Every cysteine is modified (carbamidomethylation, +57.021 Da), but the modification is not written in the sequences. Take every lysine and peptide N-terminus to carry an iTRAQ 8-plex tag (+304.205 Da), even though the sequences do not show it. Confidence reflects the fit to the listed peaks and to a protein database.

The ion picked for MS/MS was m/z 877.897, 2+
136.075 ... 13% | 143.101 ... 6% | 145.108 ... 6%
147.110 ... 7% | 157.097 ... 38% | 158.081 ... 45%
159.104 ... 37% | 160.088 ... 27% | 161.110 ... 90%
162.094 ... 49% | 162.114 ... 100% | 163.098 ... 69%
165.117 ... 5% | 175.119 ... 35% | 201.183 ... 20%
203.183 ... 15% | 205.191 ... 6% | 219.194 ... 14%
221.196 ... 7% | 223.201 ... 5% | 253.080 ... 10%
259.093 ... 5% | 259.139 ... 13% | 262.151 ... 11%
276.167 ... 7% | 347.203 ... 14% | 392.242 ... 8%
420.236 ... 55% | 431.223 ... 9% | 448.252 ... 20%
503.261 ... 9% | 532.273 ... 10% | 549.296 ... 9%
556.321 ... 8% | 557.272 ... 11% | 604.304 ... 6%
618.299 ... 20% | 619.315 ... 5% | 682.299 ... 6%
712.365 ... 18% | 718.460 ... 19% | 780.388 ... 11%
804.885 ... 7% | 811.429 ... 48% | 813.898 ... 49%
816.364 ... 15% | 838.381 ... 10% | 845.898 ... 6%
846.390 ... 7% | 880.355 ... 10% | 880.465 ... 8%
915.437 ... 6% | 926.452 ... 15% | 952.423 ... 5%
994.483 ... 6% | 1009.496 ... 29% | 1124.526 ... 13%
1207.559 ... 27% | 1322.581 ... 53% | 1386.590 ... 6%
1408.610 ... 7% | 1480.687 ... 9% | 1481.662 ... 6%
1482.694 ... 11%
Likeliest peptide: DM(ox)DM(ox)DVYTTATR
Conf.: 99%
Bonds covered: 10 of 11
Source protein: Nucleoporin (PHATRDRAFT_43336, B7FRW9)
Position in protein: 1810-1821
Species: Phaeodactylum tricornutum
Peak assignments: y(1) (175.119) | y(2) (276.167) | y(3) (347.203) | y(4) (448.252) | y(5) (549.296) | y(6) (712.365) | y(7) (811.429) | y(8) (926.452) | b(1) (420.236) | b(3) (682.299) | b(9) (1408.610) | y(2)-NH3 (259.139) | y(4)-NH3 (431.223) | y(5)-NH3 (532.273) | y(9)-CH4SO (1009.496) | y(10)-CH4SO (1124.526) | b(3)-CH4SO (618.299) | a(1) (392.242) | precursor-CH4SO^2+ (845.898) | immonium Y (136.075)

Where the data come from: The sample was taken from Phaeodactylum tricornutum. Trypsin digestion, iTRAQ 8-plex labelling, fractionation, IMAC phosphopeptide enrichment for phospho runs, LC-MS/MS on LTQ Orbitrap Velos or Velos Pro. The sample was digested using trypsin. Source instrument: LTQ Orbitrap Velos.